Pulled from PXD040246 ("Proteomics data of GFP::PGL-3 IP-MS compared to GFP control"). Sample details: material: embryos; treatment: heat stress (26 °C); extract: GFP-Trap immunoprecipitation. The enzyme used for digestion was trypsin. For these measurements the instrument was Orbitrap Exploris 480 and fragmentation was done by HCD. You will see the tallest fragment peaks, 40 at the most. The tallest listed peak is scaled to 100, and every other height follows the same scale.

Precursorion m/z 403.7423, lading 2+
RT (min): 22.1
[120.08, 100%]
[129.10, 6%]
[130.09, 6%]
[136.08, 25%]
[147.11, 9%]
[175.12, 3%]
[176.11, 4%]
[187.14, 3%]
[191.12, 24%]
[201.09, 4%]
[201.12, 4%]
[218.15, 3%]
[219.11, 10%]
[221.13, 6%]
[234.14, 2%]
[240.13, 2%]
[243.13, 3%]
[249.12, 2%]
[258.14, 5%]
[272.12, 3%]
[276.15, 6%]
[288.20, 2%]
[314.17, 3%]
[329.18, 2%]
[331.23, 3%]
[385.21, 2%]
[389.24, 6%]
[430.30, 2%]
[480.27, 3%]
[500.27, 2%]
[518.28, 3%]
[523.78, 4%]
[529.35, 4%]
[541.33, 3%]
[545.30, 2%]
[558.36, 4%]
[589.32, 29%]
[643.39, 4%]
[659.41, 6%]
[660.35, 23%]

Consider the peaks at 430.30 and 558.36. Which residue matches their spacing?
The gap amounts to 128.06; the matching residue is glutamine (Q) at residue mass 128.06.

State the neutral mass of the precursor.
The calculation (m/z − 1.00728) × 2 returns 805.470 Da.

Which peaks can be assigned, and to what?
147.11 y1+ +K | 218.15 y2+ +A | 331.23 y3+ +L | 430.30 y4+ +V | 558.36 y5+ +Q | 659.41 y6+ +T | 249.12 b2+ +FT | 129.10 y1-H2O+ | 130.09 y1-NH3+ | 201.12 y2-NH3+ | 541.33 y5-NH3+ | 221.13 a2+ | 329.18 internal-TQV | 120.08 immonium F

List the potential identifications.
FTQVLAK
Chance of being right: 0.99

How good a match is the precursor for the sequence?
Using the theoretical m/z of 403.7422, one obtains an error of +0.3 ppm.

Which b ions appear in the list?
b2.

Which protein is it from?
Exocyst complex component 6 (sec-15, Q18286), residues 193 to 199 (shared; other genes: 1).

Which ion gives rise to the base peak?
What appears at m/z 120.08 is immonium F, namely the immonium ion of phenylalanine.